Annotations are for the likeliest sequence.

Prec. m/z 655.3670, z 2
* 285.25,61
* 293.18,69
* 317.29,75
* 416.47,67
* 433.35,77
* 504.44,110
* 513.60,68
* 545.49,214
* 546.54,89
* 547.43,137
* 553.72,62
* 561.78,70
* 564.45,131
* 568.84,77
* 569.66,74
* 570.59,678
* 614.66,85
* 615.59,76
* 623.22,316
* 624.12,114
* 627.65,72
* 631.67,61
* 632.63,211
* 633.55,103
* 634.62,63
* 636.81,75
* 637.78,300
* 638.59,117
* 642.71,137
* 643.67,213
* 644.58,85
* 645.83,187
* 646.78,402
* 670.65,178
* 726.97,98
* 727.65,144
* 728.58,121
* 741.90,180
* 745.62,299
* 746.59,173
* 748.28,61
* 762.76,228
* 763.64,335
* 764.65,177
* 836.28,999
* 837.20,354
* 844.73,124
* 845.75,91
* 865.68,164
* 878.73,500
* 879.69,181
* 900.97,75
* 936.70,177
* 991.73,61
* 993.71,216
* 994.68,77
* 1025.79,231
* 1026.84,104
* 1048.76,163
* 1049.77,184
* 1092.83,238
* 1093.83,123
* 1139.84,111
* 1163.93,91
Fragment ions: 317.29 [y_3 +VAK], 416.47 [y_4 +V], 553.72 [y_5 +H], 763.64 [y_7 +LP], 878.73 [y_8 +D], 1025.79 [y_9 +F], 513.60 [y_9++], 1139.84 [y_10 +N], 570.59 [y_10++], 285.25 [b_3 +GIN], 547.43 [b_5 +FD], 993.71 [b_9], 1092.83 [b_10 +V], 1163.93 [b_11 +A], 646.78 [prec-H2O++], 764.65 [y_7 isotope], 879.69 [y_8 isotope], 994.68 [b_9 isotope], 1026.84 [y_9 isotope], 1093.83 [b_10 isotope]
Sequence: GINFDLPHVVAK
Probability: 99%
Modifications: none
Elemental formula: C61H96N16O16
Theoretical neutral mass: 1308.7190 Da
Share of listed intensity explained: 36%
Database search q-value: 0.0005
Stretches of unproven order: G1-I2, L6-P7

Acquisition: The sample was sourced from Selaginella moellendorffii. Conditions of this sample: run type: fraction series; material: green tissue; extract: native protein extract, size exclusion chromatography; fraction: SEC fraction 23. Protein cleavage by trypsin. The instrument was Orbitrap Fusion Lumos. Fragment masses are of low resolution, good to about 0.5 m/z.